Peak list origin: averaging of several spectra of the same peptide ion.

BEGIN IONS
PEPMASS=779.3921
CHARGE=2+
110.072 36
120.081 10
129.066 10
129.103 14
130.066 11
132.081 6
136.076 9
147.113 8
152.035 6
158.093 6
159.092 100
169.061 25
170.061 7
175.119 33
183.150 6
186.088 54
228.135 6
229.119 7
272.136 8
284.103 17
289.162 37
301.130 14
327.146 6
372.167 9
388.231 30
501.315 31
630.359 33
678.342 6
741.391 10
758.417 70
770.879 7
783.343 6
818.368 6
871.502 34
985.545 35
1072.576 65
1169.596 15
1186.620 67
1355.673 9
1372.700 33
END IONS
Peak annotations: y1 = 175.119, y2 = 289.162, y3 = 388.231, y4 = 501.315, y5 = 630.359, y6 = 758.417, y7 = 871.502, y8 = 985.545, y9 = 1072.576, y10 = 1186.620, y11 = 1372.700, b2 = 186.088, b3 = 372.167, y2-NH3 = 272.136, y6-NH3 = 741.391, y10-NH3 = 1169.596, y11-NH3 = 1355.673, y11-NH3++ = 678.342, b2-NH3 = 169.061, b7-NH3 = 783.343, a2 = 158.093, p-NH3++ = 770.879, internal NI = 228.135, internal WN = 301.130, W immonium = 159.092
Possible sequences: {"GQWNSNIQELVNR": "near certain"}
Molecular formula: C66H104N22O22 | Explained intensity: 82%

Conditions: Sample species: Escherichia coli. Note that fragmentation was by HCD.